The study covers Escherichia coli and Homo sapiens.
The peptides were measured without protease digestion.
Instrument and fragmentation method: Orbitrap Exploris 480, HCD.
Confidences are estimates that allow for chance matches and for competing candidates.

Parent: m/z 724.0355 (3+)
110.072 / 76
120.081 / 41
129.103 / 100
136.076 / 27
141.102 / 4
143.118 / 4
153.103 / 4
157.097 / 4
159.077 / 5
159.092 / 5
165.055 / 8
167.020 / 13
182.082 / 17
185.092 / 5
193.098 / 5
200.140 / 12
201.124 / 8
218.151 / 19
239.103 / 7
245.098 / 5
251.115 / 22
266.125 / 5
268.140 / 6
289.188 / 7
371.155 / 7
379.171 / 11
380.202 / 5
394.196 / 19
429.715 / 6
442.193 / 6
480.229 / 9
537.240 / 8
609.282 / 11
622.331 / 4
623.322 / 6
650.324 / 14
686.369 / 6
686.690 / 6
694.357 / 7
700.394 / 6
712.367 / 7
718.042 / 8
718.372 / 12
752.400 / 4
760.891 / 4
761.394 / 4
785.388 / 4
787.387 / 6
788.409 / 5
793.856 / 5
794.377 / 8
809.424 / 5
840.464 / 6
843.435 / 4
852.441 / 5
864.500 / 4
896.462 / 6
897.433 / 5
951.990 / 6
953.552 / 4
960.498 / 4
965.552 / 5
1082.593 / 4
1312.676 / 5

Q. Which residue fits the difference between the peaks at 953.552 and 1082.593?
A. A gap of 129.041 fits glutamate (E), residue mass 129.043.

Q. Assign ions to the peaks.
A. y2 +KA = 218.151; y3 +A = 289.188; y6 +EFF = 712.367; y7 +K = 840.464; y8 +L = 953.552; y9 +E = 1082.593; y11 +TE = 1312.676; y13^2 +HA = 760.891; y16^2 +TGI = 896.462; y17^2 +Q = 960.498; b2 +[Acetyl]-AH = 251.115; b3 +Q = 379.171; b5 +TG = 537.240; b6 +I = 650.324; b7 +H = 787.387; b7^2 = 394.196; b8^2 +A = 429.715; b11^2 +TEE = 609.282; y2-H2O = 200.140; y2-NH3 = 201.124; y6-H2O = 694.357; y17-NH3^2 = 951.990; b14-H2O^2 = 785.388; a6 = 622.331; prec-H2O^3 = 718.042; internal TG = 159.077; internal HQ = 266.125; imm H = 110.072; imm F = 120.081; prec-H2O^3 iso1 = 718.372; y13^2 iso1 = 761.394

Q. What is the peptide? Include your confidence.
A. [Acetyl]-AHQTGIHATEELKEFFAKA
Confidence in the match: very strong

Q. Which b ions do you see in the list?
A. b2, b3, b5, b6, b7, b8 and b11.

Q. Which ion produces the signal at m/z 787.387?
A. The peak at m/z 787.387 comes from b7, that is, the first 7 residues (AHQTGIH), charge 1+.

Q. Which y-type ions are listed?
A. y2, y3, y6, y7, y8, y9, y11, y13, y16 and y17.

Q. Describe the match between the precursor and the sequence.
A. The deviation from the calculated m/z of 724.0358 is -0.4 ppm.